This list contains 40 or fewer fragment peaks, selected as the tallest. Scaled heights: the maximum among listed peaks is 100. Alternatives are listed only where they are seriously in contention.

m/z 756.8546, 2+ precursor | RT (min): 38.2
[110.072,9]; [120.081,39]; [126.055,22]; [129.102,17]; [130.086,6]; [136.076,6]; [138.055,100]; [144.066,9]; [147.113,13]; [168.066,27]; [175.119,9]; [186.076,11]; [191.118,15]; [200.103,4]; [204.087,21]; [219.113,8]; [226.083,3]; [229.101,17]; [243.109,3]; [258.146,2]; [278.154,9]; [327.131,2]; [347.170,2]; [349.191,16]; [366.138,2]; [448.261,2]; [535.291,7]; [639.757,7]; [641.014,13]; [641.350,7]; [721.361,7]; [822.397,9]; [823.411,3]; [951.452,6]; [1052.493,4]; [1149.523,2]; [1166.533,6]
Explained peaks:
m/z 120.081: imm(F)
m/z 129.102: y1-H2O
m/z 349.191: y3
m/z 191.118: a2
m/z 147.113: y1
m/z 822.397: y8
m/z 278.154: y2
m/z 219.113: b2
m/z 721.361: y7
m/z 535.291: y5
m/z 130.086: y1-NH3
m/z 1166.533: y11
m/z 951.452: y9
m/z 1052.493: y10
m/z 1149.523: y11-NH3
m/z 347.170: b3
m/z 448.261: y4
m/z 258.146: int. SVA
Rank 1: FAQNTETGESVAMK
Est. probability: 0.99
Molecular formula: C63H101N17O24S | Mass error: +1.3 ppm | Matched intensity: 38% | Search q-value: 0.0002 | Protein: CBL-interacting serine/threonine-protein kinase 8 (CIPK8, Q9STV4) | Protein's organism: Arabidopsis thaliana

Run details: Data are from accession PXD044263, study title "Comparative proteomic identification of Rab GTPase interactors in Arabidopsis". This one is from Arabidopsis thaliana. The study sought candidate interactors of post-Golgi Rab GTPases in Arabidopsis roots. GFP-tagged RAB-A5c, RAB-A2a and RAB-G3f were pulled down with anti-GFP beads from crosslinked microsomes, with untagged wild-type Col-0 plants as control, about three replicates per line. Interactor lists were ranked by comparing the proteomes. Sample details: strain: Col-0; material: roots; treatment: naphthyl acetic acid; dose: 5 µM; time: 3 days after treatment (17 days growth); medium: 0.3x Murashige and Skoog, 1% sucrose, liquid; extract: anti-GFP co-immunoprecipitation of crosslinked microsomes. Protein digestion was performed with trypsin. For these measurements the instrument was Q Exactive.